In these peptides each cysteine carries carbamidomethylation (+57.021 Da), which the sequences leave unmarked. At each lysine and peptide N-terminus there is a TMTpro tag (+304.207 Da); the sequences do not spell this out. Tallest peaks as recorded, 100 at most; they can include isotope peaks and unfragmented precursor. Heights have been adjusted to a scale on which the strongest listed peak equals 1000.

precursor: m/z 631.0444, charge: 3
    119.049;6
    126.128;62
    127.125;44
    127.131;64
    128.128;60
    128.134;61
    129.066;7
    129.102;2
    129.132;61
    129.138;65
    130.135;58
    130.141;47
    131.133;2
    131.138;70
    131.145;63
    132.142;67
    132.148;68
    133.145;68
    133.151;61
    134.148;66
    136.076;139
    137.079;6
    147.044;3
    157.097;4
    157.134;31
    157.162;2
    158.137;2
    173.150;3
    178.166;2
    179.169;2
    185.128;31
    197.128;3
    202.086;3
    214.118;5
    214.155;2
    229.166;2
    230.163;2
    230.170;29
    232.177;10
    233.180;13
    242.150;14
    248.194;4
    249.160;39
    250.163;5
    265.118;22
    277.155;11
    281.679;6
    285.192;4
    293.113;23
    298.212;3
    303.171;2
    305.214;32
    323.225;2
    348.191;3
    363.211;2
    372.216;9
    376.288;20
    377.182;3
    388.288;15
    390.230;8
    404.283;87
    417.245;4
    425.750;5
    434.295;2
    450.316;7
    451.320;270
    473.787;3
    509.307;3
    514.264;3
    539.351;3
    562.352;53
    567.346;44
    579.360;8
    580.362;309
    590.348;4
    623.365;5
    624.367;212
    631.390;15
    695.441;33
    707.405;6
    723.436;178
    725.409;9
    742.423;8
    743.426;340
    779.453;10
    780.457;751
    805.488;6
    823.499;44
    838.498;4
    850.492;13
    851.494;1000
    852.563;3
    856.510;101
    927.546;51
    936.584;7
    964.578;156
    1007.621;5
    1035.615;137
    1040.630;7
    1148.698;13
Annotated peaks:
451.320	y1 +K
580.362	y2 +E
743.426	y3 +Y
372.216	y3++
856.510	y4 +L
927.546	y5 +A
1040.630	y6 +L
404.283	b1 +V
567.346	b2 +Y
624.367	b3 +G
723.436	b4 +V
780.457	b5 +G
851.494	b6 +A
964.578	b7 +L
1035.615	b8 +A
1148.698	b9 +L
434.295	y1-NH3
562.352	y2-H2O
281.679	y2-H2O++
725.409	y3-H2O
363.211	y3-H2O++
838.498	y4-H2O
376.288	a1
539.351	a2
695.441	a4
823.499	a6
936.584	a7
1007.621	a8
129.066	GA internal
129.102	GV-CO internal
157.097	GV internal
157.134	AL-CO internal
185.128	AL internal
214.118	GVG internal
242.150	GAL internal
249.160	LY-CO internal
265.118	YE-CO internal
277.155	LY internal
293.113	YE internal
298.212	LAL internal
348.191	ALY internal
377.182	YGVG internal
136.076	immonium Y
305.214	whole tag
126.128	tag reporter
127.125	tag reporter
127.131	tag reporter
128.128	tag reporter
128.134	tag reporter
129.132	tag reporter
129.138	tag reporter
130.135	tag reporter
130.141	tag reporter
131.133	tag reporter
131.138	tag reporter
131.145	tag reporter
132.142	tag reporter
132.148	tag reporter
133.145	tag reporter
133.151	tag reporter
134.148	tag reporter
137.079	immonium Y 13C
158.137	AL-CO internal 13C
250.163	LY-CO internal 13C
Interpretation: VYGVGALALYEK [99%]
Modifications: only the fixed ones; Formula: C77[13C]14H145N15[15N]4O23; Calculated mass: 1890.1112 Da; Mass error: +0.1 ppm; Intensity explained: 96%; Bond coverage: 11 of 11; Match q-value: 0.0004; Taxon: Python bivittatus

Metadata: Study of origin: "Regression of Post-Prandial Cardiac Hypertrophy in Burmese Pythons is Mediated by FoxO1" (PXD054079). Sample from Python bivittatus. Conditions of this sample: material: heart ventricle tissue; mixed: pooled feeding timepoints (TMT multiplex). The digestion used trypsin. Instrument used: Q Exactive HF-X. Multiply charged fragments may be listed at their singly charged m/z, since the data were charge-deconvoluted.